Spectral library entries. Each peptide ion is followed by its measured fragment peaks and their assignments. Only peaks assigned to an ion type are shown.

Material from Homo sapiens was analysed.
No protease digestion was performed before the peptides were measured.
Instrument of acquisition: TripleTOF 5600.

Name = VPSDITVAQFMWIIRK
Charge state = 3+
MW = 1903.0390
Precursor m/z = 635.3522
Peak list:
129.104, int 0.16 "y1-H2O"
272.167, int 0.14 "int(TVA)"
300.118, int 0.34 "int(PSD)"
399.187, int 0.15 "b4"
413.206, int 0.15 "int(PSDI)"
416.302, int 0.12 "y3"
512.261, int 0.14 "b5"
529.379, int 0.23 "y4"
694.379, int 0.14 "b7-H2O"
712.389, int 0.15 "b7"
715.470, int 0.52 "y5"
810.946, int 0.11 "y13 2+"
846.507, int 0.43 "y6"
854.471, int 0.29 "y14 2+"
976.537, int 0.15 "y7-NH3"
993.588, int 0.54 "y7"
1104.643, int 0.11 "y8-NH3"
1121.633, int 0.28 "y8"
1192.652, int 0.13 "y9"
1291.760, int 0.28 "y10"
1392.794, int 0.14 "y11"
1804.995, int 1.00 "y15"
//
P(correct): 99%

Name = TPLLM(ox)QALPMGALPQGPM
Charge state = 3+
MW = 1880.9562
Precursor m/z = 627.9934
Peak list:
226.120, int 0.14 "int(PQ)"
247.110, int 0.37 "y2"
286.118, int 0.10 "y3-H2O"
304.130, int 0.23 "y3"
357.163, int 0.18 "int(PMGA)"
407.281, int 0.09 "b4-H2O"
470.242, int 0.22 "int(PMGAL)"
512.220, int 0.11 "y5-NH3"
529.239, int 0.73 "y5"
572.317, int 0.11 "b5"
670.356, int 0.09 "int(PLLM(ox)QA)"
700.368, int 0.36 "b6"
771.414, int 0.89 "b7"
866.490, int 0.13 "b8-H2O"
884.490, int 1.00 "b8"
901.431, int 0.11 "y9"
998.474, int 0.32 "y10"
1169.570, int 0.09 "b11"
1240.652, int 0.17 "b12"
1353.733, int 0.26 "b13"
//
P(correct): 99%